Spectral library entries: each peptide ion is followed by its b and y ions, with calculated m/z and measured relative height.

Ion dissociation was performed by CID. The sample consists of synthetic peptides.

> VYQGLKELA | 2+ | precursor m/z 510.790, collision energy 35
203.139	4	y2
263.139	24	b2
287.184	1	y5++
332.182	2	y3
345.203	2	b6++
379.724	19	y7++
391.198	24	b3
409.724	6	b7++
448.219	7	b4
460.277	18	y4
461.256	15	y8++
466.266	100	b8++
561.303	23	b5
573.361	4	y5
630.382	57	y6
689.398	4	b6
758.441	52	y7
818.441	39	b7
921.504	2	y8
931.525	19	b8

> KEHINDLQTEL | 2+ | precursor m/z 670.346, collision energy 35
258.145	1	b2
261.145	1	y2
362.192	6	y3
369.182	1	b6++
395.204	3	b3
425.725	1	b7++
490.251	12	y4
508.288	11	b4
540.278	10	b9++
603.335	3	y5
604.799	100	b10++
622.331	5	b5
718.362	1	y6
737.358	11	b6
832.405	5	y7
850.442	16	b7
945.489	3	y8
978.500	31	b8
1079.548	12	b9
1082.548	4	y9
1208.591	1	b10
1211.590	1	y10

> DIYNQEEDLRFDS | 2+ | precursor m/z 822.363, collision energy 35
368.145	18	y3
392.182	8	b3
441.204	1	y7++
506.225	14	b4
524.246	100	y4
569.754	1	y9++
626.776	5	y10++
634.283	15	b5
637.330	20	y5
638.794	39	b10++
708.307	90	y11++
712.328	21	b11++
752.357	28	y6
763.326	16	b6
769.842	86	b12++
881.400	25	y7
892.368	14	b7
1007.395	15	b8
1010.443	35	y8
1120.479	67	b9
1138.501	16	y9
1252.544	28	y10
1276.580	71	b10
1415.607	7	y11
1423.649	8	b11
1538.676	1	b12

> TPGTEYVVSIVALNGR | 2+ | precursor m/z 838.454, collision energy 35
256.129	1	b3
346.183	9	y3
357.177	3	b4
415.248	1	y8++
459.267	15	y4
486.219	8	b5
514.317	1	y10++
530.305	37	y5
629.373	55	y6
649.283	7	b6
660.370	1	y12++
710.893	1	y13++
739.404	1	y14++
742.457	24	y7
748.351	18	b7
787.930	21	y15++
829.489	74	y8
847.420	7	b8
928.557	100	y9
934.452	3	b9
1027.626	51	y10
1047.536	7	b10
1146.604	9	b11
1190.689	50	y11
1217.641	4	b12
1319.732	18	y12
1330.725	3	b13
1420.779	4	y13
1444.768	1	b14
1477.801	9	y14
1501.790	1	b15
1574.854	1	y15

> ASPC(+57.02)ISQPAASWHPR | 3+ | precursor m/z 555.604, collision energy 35
159.076	1	b2
175.119	1	y1
205.119	1	y3++
256.129	1	b3
272.172	2	y2
298.159	1	y4++
341.675	2	y5++
377.193	1	y6++
409.231	2	y3
416.160	1	b4
461.238	9	y8++
525.267	3	y9++
529.244	7	b5
568.783	15	y10++
595.310	1	y4
616.276	1	b6
625.325	9	y11++
682.342	2	y5
697.320	1	b13++
705.341	10	y12++
744.334	1	b7
745.846	1	b14++
753.867	100	y13++
824.416	1	y7
841.387	1	b8
912.424	1	b9
921.469	2	y8
983.461	1	b10
1070.494	1	b11
1136.560	1	y10
1256.573	1	b12

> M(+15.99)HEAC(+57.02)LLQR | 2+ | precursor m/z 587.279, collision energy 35
175.119	5	y1
243.094	1	b4++
285.102	29	b2
303.178	12	y2
323.110	1	b5++
345.192	2	y5++
414.144	35	b3
416.262	15	y3
436.194	3	b7++
485.181	10	b4
500.223	3	b8++
513.761	14	y8++
529.346	15	y4
645.212	8	b5
689.376	23	y5
758.296	11	b6
760.413	65	y6
871.380	21	b7
889.456	100	y7
999.439	9	b8
1026.515	8	y8

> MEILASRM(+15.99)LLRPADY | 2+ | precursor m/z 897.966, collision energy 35
261.090	1	b2
297.108	1	y2
368.145	1	y3
374.174	1	b3
401.218	1	b7++
424.237	1	y7++
465.198	3	y4
487.258	1	b4
531.278	1	b9++
558.296	1	b5
587.820	1	b10++
619.322	1	y10++
621.299	2	y5
645.328	3	b6
654.840	1	y11++
665.870	4	b11++
711.382	1	y12++
714.397	1	b12++
734.383	1	y6
749.915	2	b13++
767.924	10	y13++
801.429	2	b7
807.429	100	b14++
832.445	2	y14++
847.467	2	y7
948.464	1	b8
994.503	1	y8
1061.548	1	b9
1150.604	1	y9
1174.632	1	b10
1237.636	1	y10
1330.733	1	b11

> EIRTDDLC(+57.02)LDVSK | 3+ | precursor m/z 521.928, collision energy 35
147.113	1	y1
167.110	1	y3++
200.121	1	b3++
234.145	7	y2
243.134	1	b2
281.166	6	y5++
308.158	1	b5++
333.213	8	y3
361.181	60	y6++
365.672	1	b6++
399.235	13	b3
417.723	15	y7++
422.214	31	b7++
448.240	42	y4
475.237	3	y8++
500.283	3	b4
502.229	26	b8++
532.750	1	y9++
558.771	4	b9++
561.324	97	y5
583.274	4	y10++
615.310	1	b5
616.285	4	b10++
661.324	9	y11++
665.819	3	b11++
717.867	1	y12++
721.355	100	y6
730.337	9	b6
834.439	3	y7
843.421	8	b7
949.466	1	y8
1003.451	1	b8
1165.541	1	y10
1231.562	1	b10